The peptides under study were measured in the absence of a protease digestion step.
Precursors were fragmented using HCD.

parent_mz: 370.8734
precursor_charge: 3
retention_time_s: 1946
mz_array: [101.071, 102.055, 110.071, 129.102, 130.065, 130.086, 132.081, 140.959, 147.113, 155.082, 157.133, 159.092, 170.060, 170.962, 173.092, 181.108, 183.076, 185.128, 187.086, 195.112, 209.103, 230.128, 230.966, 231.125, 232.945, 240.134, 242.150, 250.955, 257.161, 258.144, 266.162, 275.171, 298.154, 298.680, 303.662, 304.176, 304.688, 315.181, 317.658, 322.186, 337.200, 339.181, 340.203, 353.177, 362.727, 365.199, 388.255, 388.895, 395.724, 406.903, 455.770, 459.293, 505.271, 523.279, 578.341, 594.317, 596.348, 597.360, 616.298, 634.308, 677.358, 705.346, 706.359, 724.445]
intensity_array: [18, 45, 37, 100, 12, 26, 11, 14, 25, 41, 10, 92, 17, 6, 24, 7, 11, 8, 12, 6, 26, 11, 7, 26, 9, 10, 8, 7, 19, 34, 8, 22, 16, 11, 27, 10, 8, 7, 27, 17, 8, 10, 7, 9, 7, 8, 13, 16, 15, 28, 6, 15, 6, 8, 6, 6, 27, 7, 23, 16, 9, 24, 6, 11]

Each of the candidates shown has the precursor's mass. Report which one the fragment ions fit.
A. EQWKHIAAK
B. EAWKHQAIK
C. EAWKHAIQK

The answer is EAWKHAIQK, option C. Count of matched b and y ions: 1 for A, 7 for B and 9 for C.

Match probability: 0.99
Assigned peaks:
* 129.102 = y1-H2O
* 159.092 = imm(W)
* 102.055 = a1
* 110.071 = imm(H)
* 258.144 = y2-NH3
* 596.348 = y5
* 317.658 = b5-H2O²⁺
* 130.086 = y1-NH3
* 209.103 = int. HA
* 147.113 = y1
* 173.092 = a2
* 705.346 = b6-H2O
* 275.171 = y2
* 257.161 = y2-H2O
* 101.071 = imm(Q)
* 322.186 = int. HAI
* 634.308 = b5-H2O
* 459.293 = y4
* 388.255 = y3
* 183.076 = b2-H2O
* 724.445 = y6
* 298.680 = y5²⁺
* 157.133 = int. AI-CO
* 353.177 = b6-H2O²⁺
* 185.128 = int. AI
* 242.150 = int. IQ
* 337.200 = int. KHA
* 365.199 = precursor-NH3³⁺
* 266.162 = int. KH
* 523.279 = int. AWKH
* 315.181 = int. WK
* 181.108 = int. HA-CO
* 362.727 = y6²⁺
* 455.770 = y7²⁺